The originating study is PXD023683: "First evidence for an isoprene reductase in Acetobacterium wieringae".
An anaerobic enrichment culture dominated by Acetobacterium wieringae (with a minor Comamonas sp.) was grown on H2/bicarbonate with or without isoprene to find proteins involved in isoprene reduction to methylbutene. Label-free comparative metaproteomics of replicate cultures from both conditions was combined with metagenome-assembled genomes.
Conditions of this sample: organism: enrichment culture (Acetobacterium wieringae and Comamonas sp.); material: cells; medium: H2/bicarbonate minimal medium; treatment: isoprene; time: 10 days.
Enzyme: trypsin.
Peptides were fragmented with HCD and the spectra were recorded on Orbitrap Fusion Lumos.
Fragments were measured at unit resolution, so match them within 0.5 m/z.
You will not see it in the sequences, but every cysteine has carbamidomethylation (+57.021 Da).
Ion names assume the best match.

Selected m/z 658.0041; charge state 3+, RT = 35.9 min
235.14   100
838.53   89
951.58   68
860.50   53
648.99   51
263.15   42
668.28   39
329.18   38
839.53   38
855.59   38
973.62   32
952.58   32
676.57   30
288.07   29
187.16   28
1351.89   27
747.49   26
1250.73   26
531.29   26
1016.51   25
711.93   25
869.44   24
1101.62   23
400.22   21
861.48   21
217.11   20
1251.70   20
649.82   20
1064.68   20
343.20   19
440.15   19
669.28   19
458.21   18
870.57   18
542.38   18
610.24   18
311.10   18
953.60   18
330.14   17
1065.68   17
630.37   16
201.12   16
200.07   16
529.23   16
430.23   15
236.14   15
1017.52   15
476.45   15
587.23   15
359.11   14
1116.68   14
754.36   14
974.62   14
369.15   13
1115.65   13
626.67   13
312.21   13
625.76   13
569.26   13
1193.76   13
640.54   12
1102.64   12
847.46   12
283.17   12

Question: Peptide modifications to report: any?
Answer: Nope.

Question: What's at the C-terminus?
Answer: That is arginine (R).

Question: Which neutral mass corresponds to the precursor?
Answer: 1970.990 Da, i.e. (m/z − 1.00728) × 3.

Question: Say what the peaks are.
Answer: 329.18 [y3]; 400.22 [y4]; 531.29 [y5]; 668.28 [y6]; 838.53 [y8]; 951.58 [y9]; 476.45 [y9++]; 1064.68 [y10]; 1193.76 [y11]; 1250.73 [y12]; 625.76 [y12++]; 676.57 [y13++]; 711.93 [y14++]; 747.49 [y15++]; 855.59 [y17++]; 263.15 [b2]; 235.14 [a2]; 669.28 [y6 iso1]; 839.53 [y8 iso1]; 952.58 [y9 iso1]; 1065.68 [y10 iso1]; 1251.70 [y12 iso1]

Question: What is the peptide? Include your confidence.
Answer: YVTDAATGEILGLHMAGPR (99%)

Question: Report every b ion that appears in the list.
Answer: b2.

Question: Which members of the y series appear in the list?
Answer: y3, y4, y5, y6, y8, y9, y10, y11, y12, y13, y14, y15 and y17.